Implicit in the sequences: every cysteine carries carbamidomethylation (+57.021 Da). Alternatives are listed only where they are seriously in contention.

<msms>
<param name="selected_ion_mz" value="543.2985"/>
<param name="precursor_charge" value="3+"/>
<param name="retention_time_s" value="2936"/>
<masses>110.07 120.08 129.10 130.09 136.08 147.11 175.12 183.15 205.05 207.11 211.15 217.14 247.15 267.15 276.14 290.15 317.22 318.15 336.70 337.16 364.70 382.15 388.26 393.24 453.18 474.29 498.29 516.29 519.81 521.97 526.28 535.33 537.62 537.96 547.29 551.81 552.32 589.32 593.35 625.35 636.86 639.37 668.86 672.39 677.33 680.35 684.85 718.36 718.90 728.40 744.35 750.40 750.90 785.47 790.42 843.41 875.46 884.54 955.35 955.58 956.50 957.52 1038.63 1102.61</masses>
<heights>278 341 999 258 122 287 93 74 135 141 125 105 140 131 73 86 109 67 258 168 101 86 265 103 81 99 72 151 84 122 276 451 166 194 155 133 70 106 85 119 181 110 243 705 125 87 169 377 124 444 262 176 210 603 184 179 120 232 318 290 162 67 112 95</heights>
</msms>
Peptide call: KYSFM(ox)AVIHFAGLK (confident, 99%)
PTMs: oxidation on M5
Formula: C78H118N18O18S
Calculated mass: 1626.8592 Da
Precursor mass error: +8.9 ppm
From protein: UDP-glucose 4-epimerase (GALE, Q14376)
Position in protein: 79-92
Organism: Homo sapiens
Neutral mass: 1626.874 Da
Residues the ladder does not order: none
Assignments: 110.07 = immonium H, 120.08 = immonium F, 129.10 = y1-H2O, 130.09 = y1-NH3, 136.08 = immonium Y, 147.11 = y1, 276.14 = int FAG, 317.22 = y3, 318.15 = int M(ox)AV, 336.70 = y6^2+, 337.16 = b5^2+, 382.15 = int SFM(ox), 388.26 = y4, 393.24 = y7^2+, 453.18 = int SFM(ox)A, 519.81 = y10-CH4SO^2+, 521.97 = p-CH4SO^3+, 535.33 = y5, 537.62 = p-NH3^3+, 537.96 = p-NH3^3+ 13C, 547.29 = b9^2+, 551.81 = y10^2+, 593.35 = y11-CH4SO^2+, 625.35 = y11^2+, 636.86 = y12-CH4SO^2+, 668.86 = y12^2+, 672.39 = y6, 680.35 = b6-CH4SO, 684.85 = b12^2+, 744.35 = b6, 750.40 = y13^2+, 750.90 = y13^2+ 13C, 785.47 = y7, 843.41 = b7, 884.54 = y8, 955.58 = y9, 956.50 = b8, 1102.61 = y10

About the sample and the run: The sample material stems from Homo sapiens. The peptides come from proteins digested with trypsin. Spectra were acquired by HCD fragmentation.